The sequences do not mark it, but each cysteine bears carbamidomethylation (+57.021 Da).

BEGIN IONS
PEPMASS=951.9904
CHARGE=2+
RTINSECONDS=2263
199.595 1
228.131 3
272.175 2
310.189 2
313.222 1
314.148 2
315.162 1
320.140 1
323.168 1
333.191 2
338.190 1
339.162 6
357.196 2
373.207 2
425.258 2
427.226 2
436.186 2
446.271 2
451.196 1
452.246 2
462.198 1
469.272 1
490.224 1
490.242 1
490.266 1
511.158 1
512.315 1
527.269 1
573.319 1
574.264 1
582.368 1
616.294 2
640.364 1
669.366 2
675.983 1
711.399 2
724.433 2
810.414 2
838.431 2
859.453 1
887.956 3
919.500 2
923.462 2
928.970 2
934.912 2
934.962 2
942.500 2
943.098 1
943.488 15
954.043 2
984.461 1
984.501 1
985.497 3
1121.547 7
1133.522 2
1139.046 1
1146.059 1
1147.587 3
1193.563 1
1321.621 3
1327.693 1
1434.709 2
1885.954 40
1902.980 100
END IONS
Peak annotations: {"333.191": "y3", "446.271": "y4", "984.501": "y9", "1121.547": "y10", "1321.621": "y12", "1434.709": "y13", "838.431": "y16²⁺", "887.956": "y17²⁺", "228.131": "b2", "469.272": "b5", "582.368": "b6", "711.399": "b7", "919.500": "b9", "339.162": "b4-NH3", "452.246": "b5-NH3", "943.488": "prec-NH3²⁺", "1902.980": "prec"}
Rank 1: QVGALLEAHGFYGNLTGR, 99%
PTMs: none
Formula: C85H131N25O25
Theoretical neutral mass: 1901.9748 Da
Error: -4.5 ppm
Intensity explained: 58%
Protein match: ABC transporter ATP-binding cassette domain protein (CCNA_03389, A0A0H3CCZ3)
Neutral mass: 1901.966 Da

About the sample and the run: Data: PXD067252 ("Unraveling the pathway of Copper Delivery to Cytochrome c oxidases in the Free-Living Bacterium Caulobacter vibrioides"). Sample origin: Caulobacter vibrioides NA1000. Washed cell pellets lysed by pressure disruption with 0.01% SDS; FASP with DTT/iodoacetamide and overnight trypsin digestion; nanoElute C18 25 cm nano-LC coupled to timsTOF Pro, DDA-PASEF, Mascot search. Experimental condition: strain: NA1000; material: whole cells. The sample was digested using trypsin. The data come from timsTOF Pro.